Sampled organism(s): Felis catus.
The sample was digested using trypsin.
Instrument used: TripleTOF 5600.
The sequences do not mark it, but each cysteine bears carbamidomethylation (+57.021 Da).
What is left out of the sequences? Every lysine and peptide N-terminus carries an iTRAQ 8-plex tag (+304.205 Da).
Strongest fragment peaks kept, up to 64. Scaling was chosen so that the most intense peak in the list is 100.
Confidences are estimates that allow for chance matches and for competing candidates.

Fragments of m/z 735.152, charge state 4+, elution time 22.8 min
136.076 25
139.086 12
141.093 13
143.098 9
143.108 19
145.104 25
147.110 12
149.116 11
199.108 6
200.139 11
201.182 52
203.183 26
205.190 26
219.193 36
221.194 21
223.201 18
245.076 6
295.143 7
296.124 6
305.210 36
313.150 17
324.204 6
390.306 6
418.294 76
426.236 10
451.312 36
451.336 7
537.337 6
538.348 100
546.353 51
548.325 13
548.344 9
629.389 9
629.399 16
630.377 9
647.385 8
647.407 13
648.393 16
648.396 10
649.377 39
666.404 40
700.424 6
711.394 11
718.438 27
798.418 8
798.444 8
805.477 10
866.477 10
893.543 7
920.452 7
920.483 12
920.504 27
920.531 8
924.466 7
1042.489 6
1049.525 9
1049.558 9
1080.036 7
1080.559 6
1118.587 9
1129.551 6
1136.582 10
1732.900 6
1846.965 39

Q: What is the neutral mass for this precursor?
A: Subtract 1.00728 from the m/z and multiply the result by 4: 2936.579 Da.

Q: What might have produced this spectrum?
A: LQTASDESYKDPTNIQSK
How sure: 0.99

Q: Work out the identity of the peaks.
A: 451.312 [y(1)], 538.348 [y(2)], 666.404 [y(3)], 893.543 [y(5)], 418.294 [b(1)], 546.353 [b(2)], 647.407 [b(3)], 718.438 [b(4)], 805.477 [b(5)], 920.504 [b(6)], 1049.558 [b(7)], 1136.582 [b(8)], 866.477 [b(10)++], 1846.965 [b(11)], 1080.036 [b(14)++], 648.396 [y(3)-H2O], 649.377 [y(3)-NH3], 629.389 [b(3)-H2O], 630.377 [b(3)-NH3], 700.424 [b(4)-H2O], 390.306 [a(1)], 199.108 [internal PT], 245.076 [internal DE], 313.150 [internal PTN], 426.236 [internal PTNI], 711.394 [internal YKD], 136.076 [imm. Y]

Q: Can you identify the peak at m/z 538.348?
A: m/z 538.348 is due to y(2), that is, the last 2 residues (SK), charge 1+.

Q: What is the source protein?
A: Spectrin alpha, non-erythrocytic 1 (SPTAN1, A0ABI8AFX9), residues 1571 to 1588.

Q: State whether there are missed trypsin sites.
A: 1 missed, following K10.

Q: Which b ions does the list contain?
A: b1, b2, b3, b4, b5, b6, b7, b8, b10, b11 and b14.